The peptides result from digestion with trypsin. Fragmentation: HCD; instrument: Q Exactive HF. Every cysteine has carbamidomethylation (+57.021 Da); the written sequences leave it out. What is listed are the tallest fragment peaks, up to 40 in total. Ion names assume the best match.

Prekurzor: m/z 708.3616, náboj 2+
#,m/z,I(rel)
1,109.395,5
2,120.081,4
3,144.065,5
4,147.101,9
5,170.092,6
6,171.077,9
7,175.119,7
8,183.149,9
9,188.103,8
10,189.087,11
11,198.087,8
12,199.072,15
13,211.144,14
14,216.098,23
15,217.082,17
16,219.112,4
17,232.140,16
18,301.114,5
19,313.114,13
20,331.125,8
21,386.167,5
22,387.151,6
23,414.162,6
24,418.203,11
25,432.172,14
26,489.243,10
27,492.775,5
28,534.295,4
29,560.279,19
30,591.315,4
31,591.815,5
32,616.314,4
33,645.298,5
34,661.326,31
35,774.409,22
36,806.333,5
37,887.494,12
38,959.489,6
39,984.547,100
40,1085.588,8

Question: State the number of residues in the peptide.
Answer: Peptide length = 14 residues.

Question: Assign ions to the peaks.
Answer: y1 +R 175.119 | y2 +G 232.140 | y4 +GE 418.203 | y5 +A 489.243 | y6 +A 560.279 | y7 +T 661.326 | y8 +L 774.409 | y9 +L 887.494 | y10 +P 984.547 | y10++ 492.775 | y11 +T 1085.588 | b2 +DT 217.082 | b3 +N 331.125 | b4 +T 432.172 | y11-H2O++ 534.295 | y12-H2O++ 591.315 | y12-NH3++ 591.815 | b2-H2O 199.072 | b3-H2O 313.114 | b4-H2O 414.162 | a2 189.087 | int. PL-CO 183.149 | int. TN-CO 188.103 | int. TN-H2O 198.087 | int. PL 211.144 | int. TN 216.098

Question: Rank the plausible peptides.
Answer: DTNTPLLTAAGEGR (prob. 0.99)

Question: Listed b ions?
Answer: b2, b3 and b4.

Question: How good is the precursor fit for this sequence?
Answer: With a calculated m/z of 708.3599, the error comes to +2.4 ppm.

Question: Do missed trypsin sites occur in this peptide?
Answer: None.